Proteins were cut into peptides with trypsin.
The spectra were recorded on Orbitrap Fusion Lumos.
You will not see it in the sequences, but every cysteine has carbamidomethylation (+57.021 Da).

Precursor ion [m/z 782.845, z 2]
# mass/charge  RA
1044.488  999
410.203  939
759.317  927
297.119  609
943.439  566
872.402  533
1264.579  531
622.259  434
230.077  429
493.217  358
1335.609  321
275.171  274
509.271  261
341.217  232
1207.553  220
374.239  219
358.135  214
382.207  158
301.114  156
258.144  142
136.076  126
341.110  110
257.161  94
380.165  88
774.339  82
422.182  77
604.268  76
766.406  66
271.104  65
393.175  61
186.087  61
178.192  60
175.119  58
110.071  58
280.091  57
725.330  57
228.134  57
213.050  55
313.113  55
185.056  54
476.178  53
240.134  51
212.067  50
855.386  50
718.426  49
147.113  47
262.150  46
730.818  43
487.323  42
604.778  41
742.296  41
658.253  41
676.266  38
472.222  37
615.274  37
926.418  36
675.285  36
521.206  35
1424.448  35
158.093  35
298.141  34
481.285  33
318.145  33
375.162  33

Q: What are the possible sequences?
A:
1. DNAGYTALHEACSR [confident]

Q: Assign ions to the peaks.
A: 1044.488 is y9 | 759.317 is y6 | 872.402 is y7 | 1264.579 is y11 | 622.259 is y5 | 230.077 is b2 | 493.217 is y4 | 1335.609 is y12 | 1207.553 is y10 | 358.135 is b4 | 301.114 is b3 | 136.076 is immonium Y | 341.110 is b4-NH3 | 422.182 is y3 | 393.175 is int(AGYT) | 186.087 is int(NA) | 175.119 is y1 | 110.071 is immonium H | 725.330 is y13++ | 213.050 is b2-NH3 | 212.067 is b2-H2O | 262.150 is y2 | 742.296 is y6-NH3 | 158.093 is y1-NH3

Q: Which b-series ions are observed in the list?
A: b2, b3 and b4.

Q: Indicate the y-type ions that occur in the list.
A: y1, y2, y3, y4, y5, y6, y7, y9, y10, y11, y12 and y13.